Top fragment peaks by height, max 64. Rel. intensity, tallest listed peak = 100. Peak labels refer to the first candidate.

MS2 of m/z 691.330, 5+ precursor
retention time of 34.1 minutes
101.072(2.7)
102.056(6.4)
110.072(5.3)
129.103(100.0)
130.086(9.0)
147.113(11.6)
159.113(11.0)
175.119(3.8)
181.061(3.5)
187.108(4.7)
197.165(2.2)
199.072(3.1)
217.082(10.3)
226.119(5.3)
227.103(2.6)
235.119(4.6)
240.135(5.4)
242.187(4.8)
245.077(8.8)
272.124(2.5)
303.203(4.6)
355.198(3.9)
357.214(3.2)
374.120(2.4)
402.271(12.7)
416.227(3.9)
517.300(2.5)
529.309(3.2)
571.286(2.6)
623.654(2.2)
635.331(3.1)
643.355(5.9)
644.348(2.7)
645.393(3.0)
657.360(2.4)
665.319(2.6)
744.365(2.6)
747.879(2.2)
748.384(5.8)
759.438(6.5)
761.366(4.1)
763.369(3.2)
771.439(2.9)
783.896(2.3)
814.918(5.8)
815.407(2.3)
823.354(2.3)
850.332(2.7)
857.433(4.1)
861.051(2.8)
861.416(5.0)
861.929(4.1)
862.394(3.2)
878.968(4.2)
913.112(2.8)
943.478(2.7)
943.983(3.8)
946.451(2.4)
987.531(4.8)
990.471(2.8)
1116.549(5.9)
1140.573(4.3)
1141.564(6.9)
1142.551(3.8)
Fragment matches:
immonium Q: 101.07
immonium E: 102.06
immonium H: 110.07
y1-18: 129.10
y1-17: 130.09
y1: 147.11
b4-17^2+: 235.12
b2: 242.19
internal DVG: 272.12
y3: 303.20
b3: 357.21
internal DEE: 374.12
y4: 402.27
y5: 517.30
y6: 645.39
y13^2+: 744.37
y7: 759.44
b22^3+: 861.05
y24^3+: 913.11
Rank 1: LKDEETN[Deamidated]EDSGRDLKPHEDQQDINKDVGVK
Reliability: long shot
Not ruled out: LKDEETNEDSGRDLKPHEDQQDINKDVGVK picked at isotope +1 - long shot; LKDEETNEDSGRDLKPHEDQ[Deamidated]QDINKDVGVK - long shot; LKDEETNEDSGRDLKPHEDQQ[Deamidated]DINKDVGVK - long shot
Protein match: Erbin (ERBIN, Q96RT1); Measured neutral mass: 3451.614 Da

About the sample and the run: Species sampled: Homo sapiens. The sample: material: peripheral blood mononuclear cells; treatment: inflammatory stimulation; extract: cytoplasmic protein fraction; method: Q Exactive, shotgun LC-MS/MS. Protein digestion was performed with trypsin. Fragmentation: HCD.